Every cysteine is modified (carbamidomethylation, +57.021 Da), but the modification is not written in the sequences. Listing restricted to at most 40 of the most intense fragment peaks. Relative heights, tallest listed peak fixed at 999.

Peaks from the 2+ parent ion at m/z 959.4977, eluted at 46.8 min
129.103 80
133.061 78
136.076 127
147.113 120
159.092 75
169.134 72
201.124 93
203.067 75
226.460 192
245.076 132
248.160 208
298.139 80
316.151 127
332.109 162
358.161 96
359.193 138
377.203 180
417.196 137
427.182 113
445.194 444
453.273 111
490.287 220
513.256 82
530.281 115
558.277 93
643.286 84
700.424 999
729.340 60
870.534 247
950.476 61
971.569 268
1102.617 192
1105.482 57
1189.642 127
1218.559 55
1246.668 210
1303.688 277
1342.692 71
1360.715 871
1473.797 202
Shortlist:
  LSDELGGGSMTGLPIIETK: firm
Mods: none
Intensity explained: 89%
Bond coverage: 16 of 18
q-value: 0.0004
Residues the ladder does not order: L1-S2, P14-I15
Fragment ions: {"129.103": "y1-H2O", "147.113": "y1", "201.124": "b2", "203.067": "int(SD)", "245.076": "int(DE)", "248.160": "y2", "298.139": "b3-H2O", "316.151": "b3", "332.109": "int(SDE)", "358.161": "int(DEL)", "359.193": "y3-H2O", "377.203": "y3", "417.196": "a4", "427.182": "b4-H2O", "445.194": "b4", "453.273": "int(PIIE)", "490.287": "y4", "530.281": "a5", "558.277": "b5", "700.424": "y6", "729.340": "b8", "870.534": "y8", "971.569": "y9", "1102.617": "y10", "1105.482": "b12", "1189.642": "y11", "1218.559": "b13", "1246.668": "y12", "1303.688": "y13", "1342.692": "y14-H2O", "1360.715": "y14", "1473.797": "y15"}

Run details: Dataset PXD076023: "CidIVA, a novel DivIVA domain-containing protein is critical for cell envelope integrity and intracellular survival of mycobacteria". Proteolysis: trypsin. Instrument: orbitrap, HCD.